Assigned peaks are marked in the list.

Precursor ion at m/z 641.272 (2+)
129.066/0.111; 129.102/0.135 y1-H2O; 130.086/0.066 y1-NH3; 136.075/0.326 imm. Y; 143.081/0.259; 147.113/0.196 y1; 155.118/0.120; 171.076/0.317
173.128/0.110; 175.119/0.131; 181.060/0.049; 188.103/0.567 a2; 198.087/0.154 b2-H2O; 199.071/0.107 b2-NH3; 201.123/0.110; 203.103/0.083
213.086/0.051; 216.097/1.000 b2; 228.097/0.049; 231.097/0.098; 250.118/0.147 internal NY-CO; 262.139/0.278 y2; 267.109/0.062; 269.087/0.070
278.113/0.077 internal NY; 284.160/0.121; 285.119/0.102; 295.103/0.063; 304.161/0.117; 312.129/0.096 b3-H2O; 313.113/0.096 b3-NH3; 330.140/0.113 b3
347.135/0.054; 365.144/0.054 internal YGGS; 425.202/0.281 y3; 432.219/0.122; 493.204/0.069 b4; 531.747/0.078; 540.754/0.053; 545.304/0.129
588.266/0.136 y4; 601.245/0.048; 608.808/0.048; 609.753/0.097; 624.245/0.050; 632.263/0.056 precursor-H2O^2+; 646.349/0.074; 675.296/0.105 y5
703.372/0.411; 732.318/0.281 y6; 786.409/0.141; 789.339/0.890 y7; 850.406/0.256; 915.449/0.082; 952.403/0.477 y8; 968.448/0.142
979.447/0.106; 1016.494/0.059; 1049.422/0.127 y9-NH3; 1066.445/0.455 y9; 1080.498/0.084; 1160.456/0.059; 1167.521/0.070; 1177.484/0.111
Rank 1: NTNYGGSYYDK (prob. 99%)
Formula: C56H76N14O21
Monoisotopic mass: 1280.5309 Da
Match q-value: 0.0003
From protein: Secretory carrier-associated membrane protein (MARPO_0055s0011, A0A2R6WV43)
Residues: 32-42
Protein's organism: Marchantia polymorpha

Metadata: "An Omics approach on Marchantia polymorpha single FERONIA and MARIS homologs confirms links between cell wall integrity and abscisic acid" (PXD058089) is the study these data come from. Organism(s): Marchantia polymorpha. Recorded for this sample: run type: fraction series; material: thallus with rhizoids; pooled conditions: Tak-1, Tak-2, Mpfer-1, Mpmri-1; extract: strong cation exchange fractionation; fraction: SCX fraction 5. Proteins were proteolysed with trypsin. These are HCD spectra acquired on Q Exactive Plus.